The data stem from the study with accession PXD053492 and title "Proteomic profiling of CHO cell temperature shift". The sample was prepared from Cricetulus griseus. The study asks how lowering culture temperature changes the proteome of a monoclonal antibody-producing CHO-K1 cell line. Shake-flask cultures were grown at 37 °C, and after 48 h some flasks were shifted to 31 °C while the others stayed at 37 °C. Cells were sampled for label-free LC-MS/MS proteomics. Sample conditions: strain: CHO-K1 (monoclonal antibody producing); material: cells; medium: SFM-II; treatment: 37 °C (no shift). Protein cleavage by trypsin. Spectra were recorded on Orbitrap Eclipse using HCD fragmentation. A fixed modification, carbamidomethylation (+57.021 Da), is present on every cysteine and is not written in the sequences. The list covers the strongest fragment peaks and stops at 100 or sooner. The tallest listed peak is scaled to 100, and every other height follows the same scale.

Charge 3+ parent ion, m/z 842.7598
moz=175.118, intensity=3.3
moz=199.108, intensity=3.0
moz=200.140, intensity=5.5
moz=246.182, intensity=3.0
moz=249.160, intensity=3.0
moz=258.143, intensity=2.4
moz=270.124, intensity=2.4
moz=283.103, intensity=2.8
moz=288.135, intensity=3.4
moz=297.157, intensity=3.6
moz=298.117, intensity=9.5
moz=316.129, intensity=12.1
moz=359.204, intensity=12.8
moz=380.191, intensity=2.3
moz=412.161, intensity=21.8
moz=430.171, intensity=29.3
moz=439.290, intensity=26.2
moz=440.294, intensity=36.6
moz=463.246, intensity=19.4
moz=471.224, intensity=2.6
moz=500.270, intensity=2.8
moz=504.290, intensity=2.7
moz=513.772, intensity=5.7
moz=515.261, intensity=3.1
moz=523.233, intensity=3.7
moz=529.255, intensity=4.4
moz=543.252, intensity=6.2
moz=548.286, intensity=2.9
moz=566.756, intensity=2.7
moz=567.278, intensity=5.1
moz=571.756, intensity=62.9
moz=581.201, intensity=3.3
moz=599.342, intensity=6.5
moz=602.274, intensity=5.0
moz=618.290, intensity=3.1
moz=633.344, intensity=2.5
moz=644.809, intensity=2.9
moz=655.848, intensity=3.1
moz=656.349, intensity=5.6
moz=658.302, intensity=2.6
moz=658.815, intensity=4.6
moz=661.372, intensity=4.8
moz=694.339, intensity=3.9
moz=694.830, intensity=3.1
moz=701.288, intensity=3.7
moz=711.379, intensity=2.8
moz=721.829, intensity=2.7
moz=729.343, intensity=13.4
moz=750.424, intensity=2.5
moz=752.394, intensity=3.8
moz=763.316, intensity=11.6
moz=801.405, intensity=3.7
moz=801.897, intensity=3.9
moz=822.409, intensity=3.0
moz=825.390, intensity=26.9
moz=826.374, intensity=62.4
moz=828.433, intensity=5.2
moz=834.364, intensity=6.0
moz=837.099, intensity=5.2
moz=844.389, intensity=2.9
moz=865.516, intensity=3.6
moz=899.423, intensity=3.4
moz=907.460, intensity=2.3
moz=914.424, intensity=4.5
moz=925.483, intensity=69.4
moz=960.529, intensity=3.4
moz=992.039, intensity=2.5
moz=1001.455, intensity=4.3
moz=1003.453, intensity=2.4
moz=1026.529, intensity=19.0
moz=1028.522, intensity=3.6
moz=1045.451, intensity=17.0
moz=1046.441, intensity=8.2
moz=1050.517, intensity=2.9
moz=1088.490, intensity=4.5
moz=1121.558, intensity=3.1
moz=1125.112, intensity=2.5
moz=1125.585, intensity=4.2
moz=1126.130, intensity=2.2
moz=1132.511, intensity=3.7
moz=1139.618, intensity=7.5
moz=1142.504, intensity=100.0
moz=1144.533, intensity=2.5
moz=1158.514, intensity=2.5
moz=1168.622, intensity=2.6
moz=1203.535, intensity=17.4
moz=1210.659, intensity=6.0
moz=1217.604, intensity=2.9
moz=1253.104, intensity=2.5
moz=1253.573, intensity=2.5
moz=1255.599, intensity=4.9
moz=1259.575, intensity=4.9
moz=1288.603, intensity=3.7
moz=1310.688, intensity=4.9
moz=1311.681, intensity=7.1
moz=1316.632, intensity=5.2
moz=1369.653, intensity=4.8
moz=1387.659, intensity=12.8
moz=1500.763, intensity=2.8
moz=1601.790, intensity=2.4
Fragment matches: 175.118 = y1; 258.143 = b2; 359.204 = y3; 463.246 = y9^2; 500.270 = b4; 513.772 = y10^2; 566.756 = b10^2; 599.342 = b5; 602.274 = b11^2; 658.815 = b12^2; 694.339 = b13^2; 801.405 = b15^2; 828.433 = y8; 837.099 = precursor-17^3; 907.460 = y9-18; 925.483 = y9; 1026.529 = y10; 1132.511 = b10; 1139.618 = y11; 1203.535 = b11; 1210.659 = y12; 1316.632 = b12; 1369.653 = b13-18; 1387.659 = b13; 1500.763 = b14; 1601.790 = b15
Peptide: KEELVSSEDDALALTPGNQGLPSR
Conf.: 99%
Formula: C106H176N30O41
Precursor mass error: -1.3 ppm
Bonds covered: 12 of 23
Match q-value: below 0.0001
Measured neutral mass: 2525.258 Da
Order taken from the database: K1-E2, E3-L4, S6-D10, G17-L21, P22-S23
Probably co-isolated: EWNLPPNAPACMER/2 at m/z 842.88, with 316.129 = b2; 430.171 = b3; 834.364 = y7; 1045.451 = y9; 1142.504 = y10; 1255.599 = y11